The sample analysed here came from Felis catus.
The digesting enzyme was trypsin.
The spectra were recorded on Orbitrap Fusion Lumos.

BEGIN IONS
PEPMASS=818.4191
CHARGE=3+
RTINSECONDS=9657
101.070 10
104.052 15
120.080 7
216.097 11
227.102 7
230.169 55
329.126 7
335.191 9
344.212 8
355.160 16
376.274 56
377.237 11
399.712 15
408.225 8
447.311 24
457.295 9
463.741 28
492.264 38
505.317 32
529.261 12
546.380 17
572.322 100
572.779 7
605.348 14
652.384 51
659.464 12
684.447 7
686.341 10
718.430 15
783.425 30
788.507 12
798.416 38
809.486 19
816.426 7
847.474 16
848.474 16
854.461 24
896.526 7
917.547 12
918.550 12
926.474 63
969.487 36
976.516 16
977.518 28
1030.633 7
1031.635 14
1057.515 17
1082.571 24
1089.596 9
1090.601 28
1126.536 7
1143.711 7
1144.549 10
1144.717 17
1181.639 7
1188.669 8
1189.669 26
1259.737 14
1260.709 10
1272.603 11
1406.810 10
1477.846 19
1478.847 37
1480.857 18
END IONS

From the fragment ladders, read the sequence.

A precursor at m/z 818.4191 with charge 3+ means a neutral mass of 2452.235 Da.

y series, read from the C-terminus, beginning at water plus a proton (19.018):
y1 376.274: +357.256 = K(+229.16)
y2 505.317: +129.043 = E
y3 652.384: +147.067 = F
y4 783.425: +131.041 = M
y5 854.461: +71.036 = A
y6 969.487: +115.026 = D
y7 1082.571: +113.084 = L/I
y8 1181.639: +99.068 = V
Last y ion to MH+: 1271.60 = an unresolved gap

With a proton (1.007) as the starting point, the b ladder from the N-terminus reads:
b1 344.212: +343.205 = N with the terminal +229.16
b2 457.295: +113.083 = L/I
b3 572.322: +115.027 = D
b5 798.416: +226.094 = tentatively E + P, order unknown
b6 926.474: +128.058 = Q
b7 1057.515: +131.041 = M
b8 1144.549: +87.034 = S
b9 1272.603: +128.054 = Q

Reading, N- to C-terminus: [TMT6plex]-NLD(226.094 Da)QMSQVLDAMFEK[TMT6plex] (unresolved stretches are given as masses). Read L as L or I.

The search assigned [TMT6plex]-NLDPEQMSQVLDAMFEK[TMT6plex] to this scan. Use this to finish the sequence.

226.094: PE, 226.095 by calculation
The whole peptide comes to 2452.238 Da, against 2452.235 measured.

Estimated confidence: very strong, 99%
Marked peaks: 101.070: imm. Q, 104.052: imm. M, 120.080: imm. F, 216.097: int SQ, 227.102: int PE, 230.169: intact tag, 344.212: b1+, 355.160: int PEQ, 376.274: y1+, 457.295: b2+, 505.317: y2+, 572.322: b3+, 652.384: y3+, 783.425: y4+, 798.416: b5+, 854.461: y5+, 926.474: b6+, 969.487: y6+, 1057.515: b7+, 1082.571: y7+, 1126.536: b8-H2O+, 1144.549: b8+, 1181.639: y8+, 1272.603: b9+